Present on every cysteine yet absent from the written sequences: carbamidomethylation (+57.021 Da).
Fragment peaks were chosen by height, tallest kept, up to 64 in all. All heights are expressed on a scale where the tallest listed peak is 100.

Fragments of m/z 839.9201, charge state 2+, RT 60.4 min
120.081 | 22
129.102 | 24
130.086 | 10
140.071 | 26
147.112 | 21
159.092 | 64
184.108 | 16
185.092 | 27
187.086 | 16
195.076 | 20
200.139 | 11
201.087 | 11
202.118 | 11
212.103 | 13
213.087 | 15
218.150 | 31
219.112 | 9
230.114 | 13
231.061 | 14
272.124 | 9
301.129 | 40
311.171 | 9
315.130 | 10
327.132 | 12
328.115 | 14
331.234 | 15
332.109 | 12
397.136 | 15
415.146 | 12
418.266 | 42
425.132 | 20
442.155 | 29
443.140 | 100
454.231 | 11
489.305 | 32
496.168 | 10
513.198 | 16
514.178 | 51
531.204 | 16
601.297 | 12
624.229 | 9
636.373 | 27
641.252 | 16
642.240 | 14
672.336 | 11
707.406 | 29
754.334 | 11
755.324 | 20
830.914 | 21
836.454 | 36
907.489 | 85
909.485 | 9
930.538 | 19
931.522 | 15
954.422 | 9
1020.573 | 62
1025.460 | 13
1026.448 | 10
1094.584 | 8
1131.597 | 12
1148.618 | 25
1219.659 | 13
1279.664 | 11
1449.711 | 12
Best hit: QTDDAQLAEAFASLAK
Estimated confidence: 99%
Calculated mass: 1677.8210 Da
Mass error: +2.8 ppm
Intensity explained: 72%
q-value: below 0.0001
Precursor neutral mass: 1677.826 Da
Fragment assignments:
y1 +K	147.11
y2 +A	218.15
y3 +L	331.23
y4 +S	418.27
y5 +A	489.31
y6 +F	636.37
y7 +A	707.41
y8 +E	836.45
y9 +A	907.49
y10 +L	1020.57
y11 +Q	1148.62
y12 +A	1219.66
y14 +DD	1449.71
b2 +QT	230.11
b5 +DDA	531.20
y1-H2O	129.10
y1-NH3	130.09
y2-H2O	200.14
y11-NH3	1131.60
b2-H2O	212.10
b2-NH3	213.09
b3-H2O	327.13
b3-NH3	328.12
b4-H2O	442.16
b4-NH3	443.14
b5-H2O	513.20
b5-NH3	514.18
b6-H2O	641.25
b6-NH3	642.24
b7-H2O	754.33
b7-NH3	755.32
b9-H2O	954.42
b10-H2O	1025.46
b10-NH3	1026.45
a2	202.12
precursor-H2O^2	830.91
internal AE	201.09
internal AF	219.11
internal DD	231.06
internal AEA	272.12
internal DAQ	315.13
internal TDD	332.11
imm. F	120.08

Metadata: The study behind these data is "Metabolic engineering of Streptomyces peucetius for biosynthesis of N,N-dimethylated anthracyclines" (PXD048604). Sample species: Streptomyces peucetius subsp. caesius. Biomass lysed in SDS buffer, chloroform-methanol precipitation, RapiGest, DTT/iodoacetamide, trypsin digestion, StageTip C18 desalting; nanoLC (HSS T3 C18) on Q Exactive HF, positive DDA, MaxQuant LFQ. The digest was prepared with trypsin. How were the spectra acquired? On Q Exactive HF, using HCD.